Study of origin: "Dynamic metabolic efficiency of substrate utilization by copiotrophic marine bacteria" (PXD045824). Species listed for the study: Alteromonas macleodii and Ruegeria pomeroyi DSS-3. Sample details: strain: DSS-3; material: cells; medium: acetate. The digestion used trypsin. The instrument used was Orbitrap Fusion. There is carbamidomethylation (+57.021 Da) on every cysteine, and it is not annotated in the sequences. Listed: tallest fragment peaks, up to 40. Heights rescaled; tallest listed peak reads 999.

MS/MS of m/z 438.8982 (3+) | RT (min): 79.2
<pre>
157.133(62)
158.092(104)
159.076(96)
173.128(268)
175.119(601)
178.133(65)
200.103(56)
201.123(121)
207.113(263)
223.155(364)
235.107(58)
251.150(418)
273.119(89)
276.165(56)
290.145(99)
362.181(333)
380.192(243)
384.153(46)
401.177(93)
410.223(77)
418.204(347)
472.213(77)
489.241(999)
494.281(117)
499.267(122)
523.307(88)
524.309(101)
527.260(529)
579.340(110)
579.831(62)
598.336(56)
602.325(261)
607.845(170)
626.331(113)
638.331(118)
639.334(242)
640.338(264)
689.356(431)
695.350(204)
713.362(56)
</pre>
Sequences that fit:
- HIEFVSLAQDR, 0.99
Modified residues: none
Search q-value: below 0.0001
Measured neutral mass: 1313.673 Da
Peak assignments: 489.241 = y4, 175.119 = y1, 527.260 = b4, 689.356 = y6, 251.150 = b2, 223.155 = a2, 418.204 = y3, 362.181 = b3-H2O, 173.128 = int SL-CO, 602.325 = y5, 380.192 = b3, 695.350 = b6-H2O, 499.267 = a4, 201.123 = int SL, 626.331 = b5, 158.092 = y1-NH3, 290.145 = y2, 401.177 = y3-NH3, 273.119 = y2-NH3, 472.213 = y4-NH3, 598.336 = a5, 200.103 = int AQ, 713.362 = b6